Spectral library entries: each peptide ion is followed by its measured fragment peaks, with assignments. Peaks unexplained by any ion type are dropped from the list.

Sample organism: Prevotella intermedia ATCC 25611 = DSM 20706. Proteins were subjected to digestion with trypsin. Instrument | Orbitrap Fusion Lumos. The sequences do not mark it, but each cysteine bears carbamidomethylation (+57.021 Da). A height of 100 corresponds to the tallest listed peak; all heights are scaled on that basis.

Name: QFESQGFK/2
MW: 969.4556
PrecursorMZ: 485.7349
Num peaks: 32
84.044 20 imm E-H2O
84.081 21 imm K-NH3
101.071 15 a1
101.107 4 imm K
102.055 43 imm E
120.081 49 imm F
129.102 42 y1-H2O
130.086 30 y1-NH3
147.113 49 y1
216.098 8 internal SQ
248.139 17 a2
258.124 16 b2-H2O
259.108 26 b2-NH3
273.120 4 internal SQG
276.171 4 y2-H2O
294.181 20 y2
351.203 51 y3
387.167 7 b3-H2O
388.151 11 b3-NH3
420.189 4 internal SQGF
462.235 18 y4-NH3
474.198 6 b4-H2O
476.730 100 prec-H2O^2
479.260 11 y4
549.268 4 y5-NH3
566.293 65 y5
602.257 9 b5-H2O
659.278 21 b6-H2O
677.325 28 y6-H2O
695.334 45 y6
806.342 9 b7-H2O
842.402 14 y7
Probability: 99%

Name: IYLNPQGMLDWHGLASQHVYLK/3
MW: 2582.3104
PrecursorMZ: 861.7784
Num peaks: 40
110.071 15 imm H
129.102 6 y1-H2O
136.076 49 imm Y
147.113 8 y1
198.124 4 internal PQ-CO
200.139 5 internal LN-CO
226.119 15 internal PQ
228.135 11 internal LN
249.160 100 a2
260.197 8 y2
277.155 89 b2
283.141 9 internal PQG
324.146 4 internal WH
390.240 13 b3
391.198 11 internal YLN
414.181 6 internal PQGM
423.261 28 y3
504.283 4 b4
522.330 10 y4
527.266 4 internal PQGML
626.845 6 y11^2
642.293 19 internal PQGMLD
659.389 7 y5
719.884 6 y12^2
833.939 5 y14^2
874.480 8 y7
927.972 13 y16^2
945.517 12 y8
983.489 10 y17-NH3^2
1032.021 7 y18-NH3^2
1040.528 45 y18^2
1058.602 6 y9
1097.552 9 y19^2
1115.623 31 y10
1154.091 4 y20^2
1252.681 19 y11
1438.762 14 y12
1553.787 9 y13
1666.870 4 y14
1854.934 4 y16
Probability: 99%

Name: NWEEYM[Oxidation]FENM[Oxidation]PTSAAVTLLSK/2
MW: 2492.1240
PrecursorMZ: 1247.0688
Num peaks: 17
120.081 17 imm F
147.112 21 y1
234.145 48 y2
273.135 43 a2
301.130 49 b2
347.229 42 y3
428.215 18 internal PTSAA
430.173 46 b3
460.313 35 y4
559.216 44 b4
561.361 83 y5
660.428 22 y6
731.466 41 y7
802.505 25 y8
1087.635 100 y11
1560.823 23 y15-CH4SO
1561.836 24 y15-CH4SO iso1
Probability: 99%

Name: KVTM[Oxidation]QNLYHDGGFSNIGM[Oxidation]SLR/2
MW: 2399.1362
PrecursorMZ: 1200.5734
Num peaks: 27
175.119 13 y1
288.205 4 y2
375.236 7 y3
491.190 3 internal TM[Oxidation]QN
515.295 11 y5-CH4SO
579.294 6 y5
604.316 5 b5
654.357 5 b6-CH4SO
767.443 6 b7-CH4SO
829.456 7 y8-CH4SO
831.430 3 b7
893.455 6 y8
930.507 10 b8-CH4SO
994.504 5 b8
1067.563 10 b9-CH4SO
1090.565 33 y11-CH4SO
1136.569 100 y11-H2O
1154.566 19 y11
1168.577 49 prec-CH4SO^2
1182.589 16 b10-CH4SO
1205.596 24 y12-CH4SO
1269.589 11 y12
1342.652 29 y13-CH4SO
1406.653 13 y13
1505.715 23 y14-CH4SO
1569.708 8 y14
1618.799 9 y15-CH4SO
Probability: 99%